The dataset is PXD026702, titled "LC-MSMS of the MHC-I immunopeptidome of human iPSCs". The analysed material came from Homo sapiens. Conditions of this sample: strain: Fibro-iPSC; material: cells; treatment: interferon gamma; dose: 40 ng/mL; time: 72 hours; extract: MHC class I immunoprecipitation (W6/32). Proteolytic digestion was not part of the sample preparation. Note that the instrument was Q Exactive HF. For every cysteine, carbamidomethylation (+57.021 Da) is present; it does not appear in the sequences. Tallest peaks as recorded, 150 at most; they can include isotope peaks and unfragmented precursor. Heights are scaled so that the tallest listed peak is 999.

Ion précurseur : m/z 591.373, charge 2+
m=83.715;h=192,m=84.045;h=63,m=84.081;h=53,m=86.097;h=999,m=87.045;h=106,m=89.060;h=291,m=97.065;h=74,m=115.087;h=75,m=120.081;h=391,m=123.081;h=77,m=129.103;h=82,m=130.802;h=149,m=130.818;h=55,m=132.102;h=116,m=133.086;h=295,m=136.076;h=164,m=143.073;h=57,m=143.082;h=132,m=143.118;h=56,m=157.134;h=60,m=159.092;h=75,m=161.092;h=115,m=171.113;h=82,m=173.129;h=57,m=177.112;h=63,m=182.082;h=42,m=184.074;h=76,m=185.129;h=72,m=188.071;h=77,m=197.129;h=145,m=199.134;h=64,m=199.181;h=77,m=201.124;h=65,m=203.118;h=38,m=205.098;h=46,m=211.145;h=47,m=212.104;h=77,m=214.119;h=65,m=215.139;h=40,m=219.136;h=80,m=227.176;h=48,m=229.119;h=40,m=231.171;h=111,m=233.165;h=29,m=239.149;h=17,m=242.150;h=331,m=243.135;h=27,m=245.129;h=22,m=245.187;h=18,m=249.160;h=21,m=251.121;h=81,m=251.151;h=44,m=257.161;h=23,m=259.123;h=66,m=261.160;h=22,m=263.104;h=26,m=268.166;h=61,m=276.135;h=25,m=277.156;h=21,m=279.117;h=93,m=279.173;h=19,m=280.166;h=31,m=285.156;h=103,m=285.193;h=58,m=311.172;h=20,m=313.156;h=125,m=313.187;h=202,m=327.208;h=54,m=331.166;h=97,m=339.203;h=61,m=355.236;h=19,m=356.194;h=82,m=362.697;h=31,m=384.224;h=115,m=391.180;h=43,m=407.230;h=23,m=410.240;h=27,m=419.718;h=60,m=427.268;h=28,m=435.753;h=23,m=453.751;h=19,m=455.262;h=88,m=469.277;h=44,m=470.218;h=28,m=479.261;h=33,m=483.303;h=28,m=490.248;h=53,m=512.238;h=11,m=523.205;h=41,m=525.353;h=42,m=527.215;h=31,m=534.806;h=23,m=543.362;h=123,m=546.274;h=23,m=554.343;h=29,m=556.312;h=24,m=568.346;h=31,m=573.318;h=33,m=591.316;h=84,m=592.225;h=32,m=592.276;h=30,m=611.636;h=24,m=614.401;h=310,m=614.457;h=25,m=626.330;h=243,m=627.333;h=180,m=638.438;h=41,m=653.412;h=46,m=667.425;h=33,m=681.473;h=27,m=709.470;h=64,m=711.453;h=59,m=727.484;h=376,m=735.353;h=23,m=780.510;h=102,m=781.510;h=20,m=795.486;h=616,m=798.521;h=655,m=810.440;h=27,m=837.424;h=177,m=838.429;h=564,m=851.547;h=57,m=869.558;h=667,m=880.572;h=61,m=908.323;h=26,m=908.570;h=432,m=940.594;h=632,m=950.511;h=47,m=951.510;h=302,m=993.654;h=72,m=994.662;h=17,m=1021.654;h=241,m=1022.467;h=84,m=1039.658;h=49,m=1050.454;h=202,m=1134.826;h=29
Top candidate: AAVAAALARLLAA
Confidence in the match: high
Calculated mass: 1180.7292 Da
Intensity explained: 47%
Bond coverage: 10 of 12
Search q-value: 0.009
Taxon: Homo sapiens
Neutral mass: 1180.731 Da
Residues whose order the peaks leave open: none
Fragment ions: 86.10 L/I immonium, 115.09 a(2), 143.08 b(2), 143.12 AV-CO internal, 157.13 AL-CO internal, 161.09 y(2), 171.11 AV internal, 185.13 AL internal, 199.18 LL-CO internal, 214.12 AAA internal, 227.18 LL internal, 242.15 b(3), 285.19 a(4), 313.19 b(4), 384.22 b(5), 427.27 a(6), 455.26 b(6), 543.36 y(5), 568.35 b(7), 614.40 y(6), 727.48 y(7), 795.49 b(9), 798.52 y(8), 869.56 y(9), 880.57 a(10), 908.57 b(10), 940.59 y(10), 993.65 a(11), 994.66 a(11) 13C, 1021.65 b(11), 1039.66 y(11)
Probably co-isolated: HLLDFPNIVI, charge 2, m/z 590.84; its peaks: 132.10 y(1), 231.17 y(2), 251.15 b(2), 479.26 b(4), 626.33 b(5), 837.42 b(7), 950.51 b(8)